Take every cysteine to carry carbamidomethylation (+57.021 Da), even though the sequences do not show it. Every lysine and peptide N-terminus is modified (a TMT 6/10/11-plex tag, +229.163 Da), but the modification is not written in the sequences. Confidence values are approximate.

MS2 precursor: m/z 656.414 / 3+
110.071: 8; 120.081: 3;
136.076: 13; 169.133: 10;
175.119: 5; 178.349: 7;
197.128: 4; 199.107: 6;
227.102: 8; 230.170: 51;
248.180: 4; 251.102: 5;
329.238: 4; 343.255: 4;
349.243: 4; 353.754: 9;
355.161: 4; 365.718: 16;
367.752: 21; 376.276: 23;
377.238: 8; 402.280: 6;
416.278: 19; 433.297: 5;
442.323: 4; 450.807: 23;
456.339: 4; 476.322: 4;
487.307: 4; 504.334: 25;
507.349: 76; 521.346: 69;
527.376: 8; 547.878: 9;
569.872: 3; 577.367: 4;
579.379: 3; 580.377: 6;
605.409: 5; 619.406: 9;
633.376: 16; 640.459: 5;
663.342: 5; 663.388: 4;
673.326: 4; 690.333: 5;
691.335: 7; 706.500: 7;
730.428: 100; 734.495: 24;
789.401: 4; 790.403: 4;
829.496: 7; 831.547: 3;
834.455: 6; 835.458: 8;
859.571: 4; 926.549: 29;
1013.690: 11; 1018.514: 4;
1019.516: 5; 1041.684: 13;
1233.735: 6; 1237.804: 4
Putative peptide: FKPPIPVPEQK
How sure: 0.99
Monoisotopic mass: 1966.2224 Da; Matched intensity: 64%; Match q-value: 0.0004; Stretches of unproven order: P4-I5
Annotated peaks: y_1 at 376.276, y_2 at 504.334, y_3 at 633.376, y_4 at 730.428, y_4++ at 365.718, y_5 at 829.496, y_6 at 926.549, y_9 at 1233.735, b_1 at 377.238, b_2 at 734.495, b_2++ at 367.752, b_3 at 831.547, b_3++ at 416.278, b_5 at 1041.684, b_5++ at 521.346, b_6++ at 569.872, b_7 at 1237.804, b_7++ at 619.406, y_2-NH3 at 487.307, a_1 at 349.243, a_2 at 706.500, a_5 at 1013.690, internal-PV-CO at 169.133, internal-PV at 197.128, internal-PE-CO at 199.107, internal-PE at 227.102, internal-PEQ at 355.161, immonium F at 120.081, whole tag at 230.170

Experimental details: The study's record names Homo sapiens and Mus musculus. Recorded for this sample: material: patient-derived xenograft tumor; clinical group: ER-positive breast cancer; fraction: 04. Cleaved with trypsin. Instrument: LTQ Orbitrap; fragmentation: HCD.